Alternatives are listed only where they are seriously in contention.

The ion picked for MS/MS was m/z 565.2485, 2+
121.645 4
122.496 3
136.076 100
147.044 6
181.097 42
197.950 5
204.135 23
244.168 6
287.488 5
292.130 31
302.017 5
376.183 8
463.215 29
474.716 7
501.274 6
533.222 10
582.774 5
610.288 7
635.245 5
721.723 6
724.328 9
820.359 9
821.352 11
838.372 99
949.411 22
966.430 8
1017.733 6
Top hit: YQNNFSGN(+0.98)GK (confident, 98%)
Theoretical neutral mass: 1128.4836 Da
Mass error: -1.0 ppm
Explained intensity: 76%
Protein: Pseudouridylate synthase 7 homolog (LOC113495350, A0A7E5VNC8)
Organism: Trichoplusia ni
Measured neutral mass: 1128.482 Da
Order taken from the database: G7-N8, G9-K10
Marked peaks: 204.135 -> y2; 376.183 -> y4; 463.215 -> y5; 610.288 -> y6; 724.328 -> y7; 838.372 -> y8; 966.430 -> y9; 292.130 -> b2; 820.359 -> y8-18; 821.352 -> y8-17; 949.411 -> y9-17; 474.716 -> y9-18(2+); 136.076 -> Imm-Y

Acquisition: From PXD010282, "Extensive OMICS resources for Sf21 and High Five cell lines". Species in the dataset: Spodoptera frugiperda and Trichoplusia ni. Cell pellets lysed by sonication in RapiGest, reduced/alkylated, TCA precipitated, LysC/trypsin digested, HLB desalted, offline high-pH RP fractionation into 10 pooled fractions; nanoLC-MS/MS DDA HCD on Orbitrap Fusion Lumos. Cleaved with trypsin. Charge deconvolution was applied to those fragments whose charge was readable.